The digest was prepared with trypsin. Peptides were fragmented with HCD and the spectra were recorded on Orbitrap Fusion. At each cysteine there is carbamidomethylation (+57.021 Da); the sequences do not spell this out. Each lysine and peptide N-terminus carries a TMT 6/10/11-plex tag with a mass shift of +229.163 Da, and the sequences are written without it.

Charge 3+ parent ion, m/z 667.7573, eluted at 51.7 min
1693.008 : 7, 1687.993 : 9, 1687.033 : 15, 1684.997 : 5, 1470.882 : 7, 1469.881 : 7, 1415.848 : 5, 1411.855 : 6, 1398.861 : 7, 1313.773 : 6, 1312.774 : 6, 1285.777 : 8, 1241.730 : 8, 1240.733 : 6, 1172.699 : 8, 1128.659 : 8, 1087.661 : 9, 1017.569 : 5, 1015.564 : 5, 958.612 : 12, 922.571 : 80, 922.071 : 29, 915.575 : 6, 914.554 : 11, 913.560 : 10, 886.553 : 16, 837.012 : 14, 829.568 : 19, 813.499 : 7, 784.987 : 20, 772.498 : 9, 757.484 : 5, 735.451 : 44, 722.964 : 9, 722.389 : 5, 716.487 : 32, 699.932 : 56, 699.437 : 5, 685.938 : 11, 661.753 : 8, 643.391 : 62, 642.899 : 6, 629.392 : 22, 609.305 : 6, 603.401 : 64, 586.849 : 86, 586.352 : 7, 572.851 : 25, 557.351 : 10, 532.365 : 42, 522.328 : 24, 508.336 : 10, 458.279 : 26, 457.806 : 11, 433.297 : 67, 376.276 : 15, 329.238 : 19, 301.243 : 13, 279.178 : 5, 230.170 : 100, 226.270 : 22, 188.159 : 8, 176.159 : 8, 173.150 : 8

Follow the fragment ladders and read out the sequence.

Precursor (3+) at m/z 667.7573: neutral mass 2000.250 Da.

y ladder (C-terminus first), start = water + proton (19.018):
y1 376.276: +357.258 = K(+229.16)
y2 433.297: +57.021 = G
y3 532.365: +99.068 = V
y4 603.401: +71.036 = A
y5 716.487: +113.086 = L/I
y6 829.568: +113.081 = L/I
y7 958.612: +129.044 = E
y8 1087.661: +129.049 = E
From the last y ion up to MH+: 913.60 = a gap of unknown composition

From a start of one proton (1.007), the b ions read from the N-terminal end:
b1 329.238: +328.231 = V with the terminal +229.16
b2 458.279: +129.041 = E
b3 557.351: +99.072 = V
b 1172.699: +615.348 = a gap of unknown composition
b 1285.777: +113.078 = L/I
b 1398.861: +113.084 = L/I
b 1469.881: +71.020 = A
What remains between the final b ion and the whole peptide (MH+, less water)? 513.37 = a gap that could be K(+229.16) + R

From b 557.351, y 1087.661 and the neutral mass: 357.25 = K(+229.16)

The peptide that matches is VEVKEELLAVGK, with a calculated mass of 2000.249 Da. The steps do not tell L from I, so the letters chosen there are not shown by the ladders.

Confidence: almost certain
Peak labels:
y1	376.276
y2	433.297
y3	532.365
y4	603.401
y5	716.487
y6	829.568
y7	958.612
y8	1087.661
y9++	722.964
y10++	772.498
y11++	837.012
b1	329.238
b2	458.279
b3	557.351
b4++	457.806
b5++	522.328
b6	1172.699
b6++	586.849
b7	1285.777
b7++	643.391
b8	1398.861
b8++	699.932
b9	1469.881
b9++	735.451
b10++	784.987
b11++	813.499
a1	301.243
precursor-H2O+++	661.753
intact tag	230.170
b9 isotope	1470.882